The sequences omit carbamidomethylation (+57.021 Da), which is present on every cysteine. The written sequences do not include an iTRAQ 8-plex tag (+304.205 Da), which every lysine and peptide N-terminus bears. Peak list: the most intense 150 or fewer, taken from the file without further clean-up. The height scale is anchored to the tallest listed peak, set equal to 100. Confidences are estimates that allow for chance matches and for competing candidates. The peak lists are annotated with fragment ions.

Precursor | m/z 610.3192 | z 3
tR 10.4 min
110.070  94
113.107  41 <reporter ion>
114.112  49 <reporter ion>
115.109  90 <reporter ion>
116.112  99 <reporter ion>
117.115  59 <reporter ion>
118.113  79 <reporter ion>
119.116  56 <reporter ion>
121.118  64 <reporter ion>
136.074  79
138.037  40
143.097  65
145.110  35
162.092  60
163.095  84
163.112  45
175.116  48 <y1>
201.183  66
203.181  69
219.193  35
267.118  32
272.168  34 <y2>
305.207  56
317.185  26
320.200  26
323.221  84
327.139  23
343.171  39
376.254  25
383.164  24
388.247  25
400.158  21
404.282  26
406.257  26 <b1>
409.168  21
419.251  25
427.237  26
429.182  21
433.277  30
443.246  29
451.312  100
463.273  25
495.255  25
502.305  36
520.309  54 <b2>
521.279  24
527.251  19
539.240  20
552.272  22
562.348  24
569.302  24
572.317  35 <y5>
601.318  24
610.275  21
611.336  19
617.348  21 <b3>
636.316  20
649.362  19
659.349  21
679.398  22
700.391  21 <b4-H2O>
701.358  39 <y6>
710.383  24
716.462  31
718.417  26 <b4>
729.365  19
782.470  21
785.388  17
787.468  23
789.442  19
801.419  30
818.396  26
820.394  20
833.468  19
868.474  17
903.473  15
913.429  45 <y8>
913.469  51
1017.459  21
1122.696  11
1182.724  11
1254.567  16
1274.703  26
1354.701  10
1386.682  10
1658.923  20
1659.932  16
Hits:
1) TNPTVVPDESVNPR 0.90
Modified residues: only the fixed ones
Elemental formula: C71[13C]7H129N22[15N]O27
Mass error: -15.1 ppm
Intensity explained: 29%
Bonds covered: 9 of 13
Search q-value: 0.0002
Source protein: Glycosyltransferase (Ahy_A03g016568, A0A445E3P5)
Neutral mass: 1827.936 Da
Order not shown by the fragments: P7-D8, S10-N12

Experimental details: Sampled organism(s): Arachis hypogaea. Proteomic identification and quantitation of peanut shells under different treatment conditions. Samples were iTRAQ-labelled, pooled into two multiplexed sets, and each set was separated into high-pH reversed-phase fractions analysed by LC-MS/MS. Sample conditions: run type: fraction series; material: shell; extract: high-pH reversed-phase peptide fraction; itraq channels: mixed treatment conditions. Protein cleavage by trypsin. Data were collected on TripleTOF 5600.